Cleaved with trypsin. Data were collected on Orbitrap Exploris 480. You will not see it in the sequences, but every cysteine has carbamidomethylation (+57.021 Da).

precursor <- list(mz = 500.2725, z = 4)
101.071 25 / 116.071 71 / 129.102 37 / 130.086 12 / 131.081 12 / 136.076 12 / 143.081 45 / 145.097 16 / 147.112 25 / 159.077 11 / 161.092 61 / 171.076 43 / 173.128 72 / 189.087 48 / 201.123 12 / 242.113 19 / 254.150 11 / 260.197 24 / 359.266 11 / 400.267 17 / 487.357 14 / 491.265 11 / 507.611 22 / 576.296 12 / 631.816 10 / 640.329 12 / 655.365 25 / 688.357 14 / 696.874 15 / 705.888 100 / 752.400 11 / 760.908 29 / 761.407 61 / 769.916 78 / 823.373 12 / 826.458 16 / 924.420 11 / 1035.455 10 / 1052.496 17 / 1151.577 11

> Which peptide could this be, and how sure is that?
STASIQTNERPNPDKVLK, probability 99%

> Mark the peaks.
705.89 = y12++, 769.92 = y13++, 173.13 = int(SI-CO), 761.41 = y13-NH3++, 161.09 = a2, 189.09 = b2, 171.08 = b2-H2O, 129.10 = y1-H2O, 760.91 = y13-H2O++, 655.37 = y11++, 147.11 = y1, 101.07 = imm. Q, 260.20 = y2, 242.11 = b3-H2O, 826.46 = y14++, 487.36 = y4, 201.12 = int(SI), 130.09 = y1-NH3, 131.08 = int(AS-CO), 359.27 = y3, 159.08 = int(AS)

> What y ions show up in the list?
y1, y2, y3, y4, y11, y12, y13 and y14.

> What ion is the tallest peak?
The ion y12++ accounts for m/z 705.888: the last 12 residues (TNERPNPDKVLK), charge 2+.